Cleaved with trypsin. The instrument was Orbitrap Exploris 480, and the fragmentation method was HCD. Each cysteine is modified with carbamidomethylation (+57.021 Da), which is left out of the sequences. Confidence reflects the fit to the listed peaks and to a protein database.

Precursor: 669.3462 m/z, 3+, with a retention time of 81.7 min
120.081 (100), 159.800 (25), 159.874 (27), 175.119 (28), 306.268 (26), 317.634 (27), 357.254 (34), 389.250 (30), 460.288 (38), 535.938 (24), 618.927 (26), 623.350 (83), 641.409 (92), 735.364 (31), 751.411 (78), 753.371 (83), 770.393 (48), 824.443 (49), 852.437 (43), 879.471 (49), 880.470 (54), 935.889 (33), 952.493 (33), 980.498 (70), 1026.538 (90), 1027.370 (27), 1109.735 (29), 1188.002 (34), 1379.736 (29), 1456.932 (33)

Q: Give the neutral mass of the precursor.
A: 2005.017 Da, obtained as 3 × (m/z − 1.00728).

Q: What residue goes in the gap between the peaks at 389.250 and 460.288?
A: For a gap of 71.038, the match is alanine (A), with residue mass 71.037.

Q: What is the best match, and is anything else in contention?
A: FRNFSTVQFQQYATIR
Confidence: very strong, 99%

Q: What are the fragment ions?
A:
120.081 immonium F
175.119 y1
389.250 y3
460.288 y4
623.350 y5
735.364 b6-H2O
751.411 y6
753.371 b6
824.443 a7
852.437 b7
879.471 y7
880.470 y7 isotope
980.498 b8
1026.538 y8